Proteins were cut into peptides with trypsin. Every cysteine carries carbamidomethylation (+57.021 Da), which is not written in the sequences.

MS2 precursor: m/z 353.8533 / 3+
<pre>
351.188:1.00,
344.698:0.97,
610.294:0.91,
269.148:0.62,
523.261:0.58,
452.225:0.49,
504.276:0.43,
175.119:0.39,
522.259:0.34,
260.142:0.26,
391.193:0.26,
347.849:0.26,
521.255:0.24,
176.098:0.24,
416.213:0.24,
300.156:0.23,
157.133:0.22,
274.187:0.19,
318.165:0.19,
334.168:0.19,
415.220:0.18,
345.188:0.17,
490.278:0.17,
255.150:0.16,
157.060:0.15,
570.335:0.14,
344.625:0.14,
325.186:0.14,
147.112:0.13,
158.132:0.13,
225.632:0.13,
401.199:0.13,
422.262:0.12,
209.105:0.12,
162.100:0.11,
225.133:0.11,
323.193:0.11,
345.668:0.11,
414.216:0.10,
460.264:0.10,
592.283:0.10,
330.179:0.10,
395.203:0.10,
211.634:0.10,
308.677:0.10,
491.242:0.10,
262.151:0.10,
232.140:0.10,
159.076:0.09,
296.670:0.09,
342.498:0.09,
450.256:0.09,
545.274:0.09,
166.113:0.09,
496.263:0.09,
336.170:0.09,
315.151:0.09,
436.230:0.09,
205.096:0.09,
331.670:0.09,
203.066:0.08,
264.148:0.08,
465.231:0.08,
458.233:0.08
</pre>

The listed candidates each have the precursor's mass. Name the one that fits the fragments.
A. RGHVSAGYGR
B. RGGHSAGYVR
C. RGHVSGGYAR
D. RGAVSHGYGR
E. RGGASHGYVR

A, namely RGHVSAGYGR. b and y ions with a match: 11 for A, 4 for B, 9 for C, 4 for D and 4 for E.

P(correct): 0.99
Fragment ions: 159.076 SA internal | 175.119 y1 | 176.098 b3^2 | 225.632 b4^2 | 232.140 y2 | 260.142 b5-18^2 | 269.148 b5^2 | 323.193 a3 | 347.849 prec-18^3 | 351.188 b3 | 395.203 y3 | 422.262 a4 | 450.256 b4 | 452.225 y4 | 523.261 y5 | 592.283 y6-18 | 610.294 y6